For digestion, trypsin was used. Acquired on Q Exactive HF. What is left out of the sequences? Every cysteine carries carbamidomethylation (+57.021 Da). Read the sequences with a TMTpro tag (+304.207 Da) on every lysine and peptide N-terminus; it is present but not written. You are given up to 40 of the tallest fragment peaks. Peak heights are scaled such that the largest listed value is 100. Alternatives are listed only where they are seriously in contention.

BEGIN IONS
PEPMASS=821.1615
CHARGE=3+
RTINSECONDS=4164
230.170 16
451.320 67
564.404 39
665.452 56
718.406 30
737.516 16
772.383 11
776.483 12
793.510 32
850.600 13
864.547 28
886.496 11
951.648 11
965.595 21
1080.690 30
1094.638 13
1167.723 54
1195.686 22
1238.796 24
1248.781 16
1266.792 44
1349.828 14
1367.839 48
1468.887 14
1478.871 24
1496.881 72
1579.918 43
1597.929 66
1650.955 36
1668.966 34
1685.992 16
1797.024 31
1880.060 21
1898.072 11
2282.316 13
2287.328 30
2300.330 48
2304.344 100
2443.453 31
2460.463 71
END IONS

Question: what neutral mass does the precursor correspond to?
Using (m/z − 1.00728) × 3, the mass is 2460.463 Da.

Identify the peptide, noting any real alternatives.
KITESVTETAQTIK
Confidence: 99%
Next best: nothing close

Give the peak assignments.
1496.881: b8; 451.320: y1; 1597.929: b9; 665.452: y3; 1167.723: b5; 1367.839: b7; 1266.792: b6; 1579.918: b9-H2O; 564.404: y2; 1650.955: b10-H2O; 1668.966: b10; 793.510: y4; 1797.024: b11; 1080.690: b4; 864.547: y5; 1238.796: a6; 1478.871: b8-H2O; 1195.686: y8; 965.595: y6; 1880.060: b12-H2O; 737.516: b1; 1248.781: b6-H2O; 1349.828: b7-H2O; 1468.887: a8; 850.600: b2; 1094.638: y7; 776.483: y4-NH3; 1898.072: b12; 951.648: b3

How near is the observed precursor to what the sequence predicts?
Calculated m/z 821.1613 implies an error of +0.2 ppm.

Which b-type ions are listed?
b1, b2, b3, b4, b5, b6, b7, b8, b9, b10, b11 and b12.